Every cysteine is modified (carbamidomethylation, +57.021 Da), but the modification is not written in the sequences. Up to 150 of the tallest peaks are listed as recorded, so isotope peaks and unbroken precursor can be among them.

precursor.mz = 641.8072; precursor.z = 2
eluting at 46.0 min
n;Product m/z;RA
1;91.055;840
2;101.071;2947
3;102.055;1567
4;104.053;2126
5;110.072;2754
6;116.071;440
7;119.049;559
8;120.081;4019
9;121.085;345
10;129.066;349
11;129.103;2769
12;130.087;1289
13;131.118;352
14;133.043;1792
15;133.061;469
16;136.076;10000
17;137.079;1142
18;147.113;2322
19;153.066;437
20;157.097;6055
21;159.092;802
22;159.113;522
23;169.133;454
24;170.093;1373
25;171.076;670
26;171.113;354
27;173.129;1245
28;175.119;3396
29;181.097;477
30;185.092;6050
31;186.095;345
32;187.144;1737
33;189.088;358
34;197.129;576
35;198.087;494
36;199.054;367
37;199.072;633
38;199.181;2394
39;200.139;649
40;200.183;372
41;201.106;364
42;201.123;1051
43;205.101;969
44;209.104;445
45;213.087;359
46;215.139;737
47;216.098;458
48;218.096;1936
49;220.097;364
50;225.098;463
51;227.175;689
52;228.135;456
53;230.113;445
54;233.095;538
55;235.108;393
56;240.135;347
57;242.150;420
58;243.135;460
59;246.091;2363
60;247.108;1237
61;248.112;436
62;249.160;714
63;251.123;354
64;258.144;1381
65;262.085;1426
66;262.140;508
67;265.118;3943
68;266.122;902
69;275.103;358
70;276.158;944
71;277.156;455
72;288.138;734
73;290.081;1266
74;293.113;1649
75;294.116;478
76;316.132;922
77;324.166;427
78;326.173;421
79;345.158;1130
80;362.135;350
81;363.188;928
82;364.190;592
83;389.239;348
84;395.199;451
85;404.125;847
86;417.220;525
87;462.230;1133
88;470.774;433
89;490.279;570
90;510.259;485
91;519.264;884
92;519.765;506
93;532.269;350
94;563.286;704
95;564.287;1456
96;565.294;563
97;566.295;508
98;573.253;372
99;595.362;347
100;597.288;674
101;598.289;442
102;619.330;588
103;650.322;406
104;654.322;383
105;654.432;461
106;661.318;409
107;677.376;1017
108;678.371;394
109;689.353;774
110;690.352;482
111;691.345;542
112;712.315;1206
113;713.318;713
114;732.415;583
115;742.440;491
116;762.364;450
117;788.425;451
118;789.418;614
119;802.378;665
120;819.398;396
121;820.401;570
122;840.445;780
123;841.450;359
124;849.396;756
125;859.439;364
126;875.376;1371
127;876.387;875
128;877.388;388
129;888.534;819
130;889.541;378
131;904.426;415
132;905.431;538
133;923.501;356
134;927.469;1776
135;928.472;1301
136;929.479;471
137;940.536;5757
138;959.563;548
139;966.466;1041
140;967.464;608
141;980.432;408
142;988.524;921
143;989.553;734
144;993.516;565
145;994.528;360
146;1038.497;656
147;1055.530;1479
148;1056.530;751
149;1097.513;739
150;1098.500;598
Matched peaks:
102.055: E immonium
120.081: F immonium
121.085: F immonium+i
129.103: y1-H2O
130.087: y1-NH3
133.043: a1
147.113: y1
258.144: y2-H2O
262.085: a2
276.158: y2
290.081: b2
389.239: y3
404.125: b3
619.330: y5
732.415: y6
993.516: y8
Likeliest peptide: CENFIETIEK 0.90
Mods: only the fixed ones; Share of listed intensity explained: 15%; Precursor neutral mass: 1281.600 Da
Likely also present: ILQSYLFNQR (2+), giving y1 175.119, b2 227.175, y3 417.220, y4 564.287, y5 677.376, y7 927.469, y8 1055.530

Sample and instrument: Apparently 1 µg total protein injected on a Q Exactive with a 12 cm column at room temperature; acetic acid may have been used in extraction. Proteolysis was carried out with trypsin. How were the ions fragmented? By HCD.